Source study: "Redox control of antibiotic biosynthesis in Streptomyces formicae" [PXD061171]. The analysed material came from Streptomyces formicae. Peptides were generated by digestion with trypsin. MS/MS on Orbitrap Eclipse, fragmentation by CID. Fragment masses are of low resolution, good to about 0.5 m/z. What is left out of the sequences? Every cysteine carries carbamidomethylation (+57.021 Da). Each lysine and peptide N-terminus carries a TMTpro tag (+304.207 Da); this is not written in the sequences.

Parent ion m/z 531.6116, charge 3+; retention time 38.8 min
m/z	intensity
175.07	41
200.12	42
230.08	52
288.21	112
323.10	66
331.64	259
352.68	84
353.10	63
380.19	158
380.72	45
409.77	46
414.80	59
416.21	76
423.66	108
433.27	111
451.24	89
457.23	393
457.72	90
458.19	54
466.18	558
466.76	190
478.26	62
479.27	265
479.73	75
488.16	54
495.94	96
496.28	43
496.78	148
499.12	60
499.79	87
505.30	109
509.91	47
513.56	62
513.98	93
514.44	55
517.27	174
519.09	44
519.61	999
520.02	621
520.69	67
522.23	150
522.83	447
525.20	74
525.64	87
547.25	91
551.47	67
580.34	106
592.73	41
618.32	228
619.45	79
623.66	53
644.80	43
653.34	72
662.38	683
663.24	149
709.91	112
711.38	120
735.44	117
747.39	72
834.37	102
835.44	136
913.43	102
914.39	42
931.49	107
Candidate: QNDPSETTQLR
P(correct): 0.99
Molecular formula: C59[13C]7H110N18[15N]2O25
Calculated monoisotopic mass: 1591.8127 Da
Error: +0.2 ppm
Share of listed intensity explained: 44%
Bond coverage: 10 of 10
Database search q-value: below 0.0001
Protein: Dolichol-phosphate mannosyltransferase in lipid-linked oligosaccharide synthesis cluster (KY5_2988, A0A291Q908)
Protein positions: 10-20
Taxon: Streptomyces formicae
Measured neutral mass: 1591.813 Da
Interpreted peaks: y1+ at 175.07 | y2+ at 288.21 | b5-H2O++ at 414.80 | y3+ at 416.21 | b5++ at 423.66 | b1+ at 433.27 | y8-H2O++ at 457.23 | y8++ at 466.18 | b6-H2O++ at 479.27 | b6++ at 488.16 | y4+ at 517.27 | p-H2O+++ at 525.64 | b2+ at 547.25 | b8-H2O++ at 580.34 | y5+ at 618.32 | y5+ isotope at 619.45 | b9++ at 653.34 | b3+ at 662.38 | b3+ isotope at 663.24 | b10++ at 709.91 | y6+ at 747.39 | y7+ at 834.37 | y8-H2O+ at 913.43 | y8-H2O+ isotope at 914.39 | y8+ at 931.49